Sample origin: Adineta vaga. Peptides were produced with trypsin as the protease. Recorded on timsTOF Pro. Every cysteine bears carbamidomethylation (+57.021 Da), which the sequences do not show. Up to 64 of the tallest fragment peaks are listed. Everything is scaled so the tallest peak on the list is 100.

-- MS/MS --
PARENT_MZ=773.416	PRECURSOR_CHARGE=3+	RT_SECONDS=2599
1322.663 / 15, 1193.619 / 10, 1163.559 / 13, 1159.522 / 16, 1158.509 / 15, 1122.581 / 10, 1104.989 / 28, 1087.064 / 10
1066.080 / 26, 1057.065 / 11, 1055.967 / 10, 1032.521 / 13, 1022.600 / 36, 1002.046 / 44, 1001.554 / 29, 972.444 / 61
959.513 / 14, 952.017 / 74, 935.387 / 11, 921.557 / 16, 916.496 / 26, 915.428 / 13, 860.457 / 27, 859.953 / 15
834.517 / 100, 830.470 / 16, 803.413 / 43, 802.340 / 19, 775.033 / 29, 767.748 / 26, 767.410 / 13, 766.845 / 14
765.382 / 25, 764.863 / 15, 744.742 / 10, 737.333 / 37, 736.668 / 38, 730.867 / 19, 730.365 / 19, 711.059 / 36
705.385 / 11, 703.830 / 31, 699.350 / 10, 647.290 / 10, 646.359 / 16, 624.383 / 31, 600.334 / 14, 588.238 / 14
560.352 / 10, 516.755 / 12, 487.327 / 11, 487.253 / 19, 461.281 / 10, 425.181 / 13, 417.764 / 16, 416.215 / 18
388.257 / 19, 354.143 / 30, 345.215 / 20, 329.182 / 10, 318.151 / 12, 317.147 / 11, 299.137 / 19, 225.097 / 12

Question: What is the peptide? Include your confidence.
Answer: STQVAILHCSAQTSPIHVIQK - confident, 99%

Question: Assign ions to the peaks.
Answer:
mz,ion
388.257,y3+
487.327,y4+
624.383,y5+
834.517,y7+
417.764,y7++
921.557,y8+
461.281,y8++
1022.600,y9+
803.413,y14++
859.953,y15++
916.496,y16++
952.017,y17++
1001.554,y18++
317.147,b3+
416.215,b4+
487.253,b5+
600.334,b6+
699.350,b13++
646.359,y12-NH3++
1057.065,y19-NH3++
299.137,b3-H2O+
767.410,prec-H2O+++
767.748,prec-NH3+++
329.182,internal TQV
860.457,y15++ 13C

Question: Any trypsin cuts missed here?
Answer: None.

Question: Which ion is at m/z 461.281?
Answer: The peak at m/z 461.281 is the ion y8++, which here means the last 8 residues (SPIHVIQK), charge 2+.

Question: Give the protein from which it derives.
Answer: Cytoplasmic dynein 2 heavy chain 1 (XAT740_LOCUS18545, A0A814PFK8, Adineta ricciae), residues 2355 to 2375; the same sequence is also encoded elsewhere (other genes: 19).

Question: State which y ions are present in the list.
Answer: y3, y4, y5, y7, y8, y9, y14, y15, y16, y17 and y18.